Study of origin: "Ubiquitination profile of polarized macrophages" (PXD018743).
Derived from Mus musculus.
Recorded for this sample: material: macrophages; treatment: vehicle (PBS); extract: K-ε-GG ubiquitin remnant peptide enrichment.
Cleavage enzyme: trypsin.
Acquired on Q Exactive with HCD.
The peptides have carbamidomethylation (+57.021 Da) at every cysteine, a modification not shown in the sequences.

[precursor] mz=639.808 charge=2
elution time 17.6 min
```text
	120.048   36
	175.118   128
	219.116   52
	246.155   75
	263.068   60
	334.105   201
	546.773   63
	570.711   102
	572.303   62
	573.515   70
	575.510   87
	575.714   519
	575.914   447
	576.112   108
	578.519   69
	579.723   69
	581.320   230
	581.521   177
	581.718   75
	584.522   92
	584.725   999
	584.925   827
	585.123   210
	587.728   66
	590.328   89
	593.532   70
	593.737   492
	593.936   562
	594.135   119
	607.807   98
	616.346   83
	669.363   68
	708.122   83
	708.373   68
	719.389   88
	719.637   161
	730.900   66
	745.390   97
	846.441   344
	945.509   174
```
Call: ADM(+15.99)VTEK(+114.04)QAR
Match confidence: confident, 99%
Chemical formula: C50H87N17O20S | Monoisotopic mass: 1277.6034 Da | Share of listed intensity explained: 17% | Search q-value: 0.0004 | Protein match: Signal transducer and transcription activator 6 (Stat6, P52633) | Residues: 313-322 | Measured neutral mass: 1277.601 Da
Peaks accounted for: y1+ (175.12); y2+ (246.16); y4+ (616.35); y5+ (745.39); y6+ (846.44); y7+ (945.51); y8++ (546.77); b3+ (334.11); parent-CH4SO++ (607.81)